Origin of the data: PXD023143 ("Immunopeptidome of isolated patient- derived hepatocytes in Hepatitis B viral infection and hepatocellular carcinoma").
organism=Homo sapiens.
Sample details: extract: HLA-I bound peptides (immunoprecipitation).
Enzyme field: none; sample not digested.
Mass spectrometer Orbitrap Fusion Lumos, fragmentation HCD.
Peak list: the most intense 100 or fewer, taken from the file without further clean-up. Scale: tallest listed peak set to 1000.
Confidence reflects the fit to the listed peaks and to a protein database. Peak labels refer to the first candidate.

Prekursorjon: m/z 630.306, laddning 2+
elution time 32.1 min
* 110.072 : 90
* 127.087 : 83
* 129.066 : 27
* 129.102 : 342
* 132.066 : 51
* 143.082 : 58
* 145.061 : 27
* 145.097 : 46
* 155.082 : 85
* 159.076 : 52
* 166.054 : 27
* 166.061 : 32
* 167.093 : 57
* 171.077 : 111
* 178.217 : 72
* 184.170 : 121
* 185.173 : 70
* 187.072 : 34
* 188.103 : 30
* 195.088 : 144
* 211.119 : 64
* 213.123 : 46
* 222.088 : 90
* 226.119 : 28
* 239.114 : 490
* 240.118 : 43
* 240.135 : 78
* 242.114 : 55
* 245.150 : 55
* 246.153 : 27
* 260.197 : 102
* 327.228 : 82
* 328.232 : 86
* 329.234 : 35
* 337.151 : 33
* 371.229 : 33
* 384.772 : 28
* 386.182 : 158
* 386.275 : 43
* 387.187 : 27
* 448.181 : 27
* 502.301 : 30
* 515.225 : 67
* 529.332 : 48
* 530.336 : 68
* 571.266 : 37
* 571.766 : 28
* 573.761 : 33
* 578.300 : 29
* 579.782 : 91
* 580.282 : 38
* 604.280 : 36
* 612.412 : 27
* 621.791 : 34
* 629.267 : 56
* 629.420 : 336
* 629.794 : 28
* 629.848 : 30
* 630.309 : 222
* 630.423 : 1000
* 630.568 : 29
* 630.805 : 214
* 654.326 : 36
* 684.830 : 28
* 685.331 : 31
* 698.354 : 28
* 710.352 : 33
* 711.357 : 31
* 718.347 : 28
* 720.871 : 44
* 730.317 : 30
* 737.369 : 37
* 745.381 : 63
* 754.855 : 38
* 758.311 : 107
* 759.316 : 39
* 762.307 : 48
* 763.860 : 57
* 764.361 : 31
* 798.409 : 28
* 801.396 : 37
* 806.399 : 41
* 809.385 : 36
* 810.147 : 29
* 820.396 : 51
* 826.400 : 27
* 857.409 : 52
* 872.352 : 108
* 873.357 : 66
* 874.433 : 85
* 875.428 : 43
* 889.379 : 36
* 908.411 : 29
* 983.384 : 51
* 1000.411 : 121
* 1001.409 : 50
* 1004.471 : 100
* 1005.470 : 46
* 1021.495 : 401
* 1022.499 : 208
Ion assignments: b(2) at 239.114; y(8) at 1021.495; p++ at 630.309; p++ 13C at 630.805; y(8) 13C at 1022.499; b(3) at 386.182; b(8) at 1000.411; b(7) at 872.352; b(6) at 758.311; y(2) at 260.197; y(8)-NH3 at 1004.471; y(9)++ at 579.782; Imm-H at 110.072; y(7) at 874.433; b(4) at 515.225; b(7) 13C at 873.357; a(2) at 211.119; y(6) at 745.381; y(7)-NH3 at 857.409; b(8)-NH3 at 983.384; b(8) 13C at 1001.409; y(8)-NH3 13C at 1005.470; b(2) 13C at 240.118; b(6) 13C at 759.316; y(9)++ 13C at 580.282; y(9)-NH3++ at 571.266; p-NH3++ at 621.791; y(3)-NH3 at 371.229; y(4) at 502.301; a(6) at 730.317; y(9)-NH3++ 13C at 571.766; b(3) 13C at 387.187
Peptide call: THFENENQKL (near certain)
Monoisotopic mass: 1258.5942 Da | Share of listed intensity explained: 41% | Backbone bonds with an ion: 7 of 9 | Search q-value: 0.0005 | Neutral mass: 1258.597 Da